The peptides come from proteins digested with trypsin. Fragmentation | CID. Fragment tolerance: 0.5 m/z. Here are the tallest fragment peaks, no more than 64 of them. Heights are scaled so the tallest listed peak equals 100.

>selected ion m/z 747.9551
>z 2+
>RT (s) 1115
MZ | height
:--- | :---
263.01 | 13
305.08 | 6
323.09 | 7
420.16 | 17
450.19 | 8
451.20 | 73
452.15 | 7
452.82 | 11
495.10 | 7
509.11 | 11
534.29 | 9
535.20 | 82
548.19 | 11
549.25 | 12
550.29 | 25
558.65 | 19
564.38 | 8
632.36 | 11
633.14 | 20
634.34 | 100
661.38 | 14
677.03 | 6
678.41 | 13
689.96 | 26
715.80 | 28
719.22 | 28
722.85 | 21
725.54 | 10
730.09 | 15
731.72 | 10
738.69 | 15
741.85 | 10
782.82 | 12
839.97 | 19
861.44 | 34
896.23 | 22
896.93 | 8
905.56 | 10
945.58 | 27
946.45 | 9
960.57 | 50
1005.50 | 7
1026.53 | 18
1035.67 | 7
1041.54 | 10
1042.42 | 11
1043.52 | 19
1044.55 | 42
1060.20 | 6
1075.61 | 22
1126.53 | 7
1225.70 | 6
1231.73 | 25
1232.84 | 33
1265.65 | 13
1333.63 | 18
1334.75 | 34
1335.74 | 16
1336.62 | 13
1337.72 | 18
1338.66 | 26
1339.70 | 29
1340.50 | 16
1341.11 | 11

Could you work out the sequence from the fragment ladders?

The neutral mass is 1493.896 Da for the 2+ precursor at m/z 747.9551.

Starting from water plus a proton (19.018), the y series reads from the C-terminus:
y1 451.20: +432.18 = K(+304.21)
y2 550.29: +99.09 = V
y 861.44: +311.15 = a gap, not read here
y 960.57: +99.13 = V
y 1075.61: +115.04 = D
Mass difference, last y ion to MH+: 419.29 = D with the terminal +304.21

Stepping through the b ions from the N-terminus, beginning from a proton (1.007):
b1 420.16: +419.15 = D with the terminal +304.21
b2 535.20: +115.04 = D
b3 634.34: +99.14 = V
b 945.58: +311.24 = a gap, not read here
b 1044.55: +98.97 = V
Remaining mass between the last b ion and MH+ - H2O: 432.34 = K(+304.21)

Combined: [iTRAQ8plex]-DDV<gap 311.24>VK[iTRAQ8plex]. These steps give only the mass of each gap.

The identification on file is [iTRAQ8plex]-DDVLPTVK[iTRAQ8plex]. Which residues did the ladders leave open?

Gap 311.24 -> LPT (311.185)
Total: 1493.891 Da calculated, 1493.896 Da from the precursor.

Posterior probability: 95%
Assigned peaks: 420.16 (b1), 451.20 (y1), 452.15 (y1 isotope), 535.20 (b2), 550.29 (y2), 634.34 (b3), 861.44 (y5), 945.58 (b6), 946.45 (b6 isotope), 960.57 (y6), 1026.53 (b7-H2O), 1044.55 (b7), 1075.61 (y7)